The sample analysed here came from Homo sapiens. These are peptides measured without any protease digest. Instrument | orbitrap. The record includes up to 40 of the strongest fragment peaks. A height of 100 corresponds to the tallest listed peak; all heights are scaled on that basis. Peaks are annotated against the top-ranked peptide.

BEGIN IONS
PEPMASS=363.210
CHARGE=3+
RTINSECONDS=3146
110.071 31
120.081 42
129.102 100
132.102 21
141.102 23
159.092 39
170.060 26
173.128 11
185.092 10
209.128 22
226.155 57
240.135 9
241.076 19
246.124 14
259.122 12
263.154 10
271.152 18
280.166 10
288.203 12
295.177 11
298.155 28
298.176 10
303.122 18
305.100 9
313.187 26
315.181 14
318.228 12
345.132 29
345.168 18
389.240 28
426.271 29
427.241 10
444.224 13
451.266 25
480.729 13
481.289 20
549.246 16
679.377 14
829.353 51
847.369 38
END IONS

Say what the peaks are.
[(132.102, "y1"), (389.240, "y3"), (226.155, "b2"), (313.187, "b3"), (426.271, "b4"), (209.128, "b2-NH3"), (295.177, "b3-H2O"), (280.166, "int(PSL-H2O)"), (298.176, "int(PSL)"), (444.224, "int(WKE)"), (159.092, "Imm-W")]

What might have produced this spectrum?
{"KPSLSWKEL": "secure, 99%"}

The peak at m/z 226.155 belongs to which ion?
What appears at m/z 226.155 is b2, namely the first 2 residues (KP), charge 1+.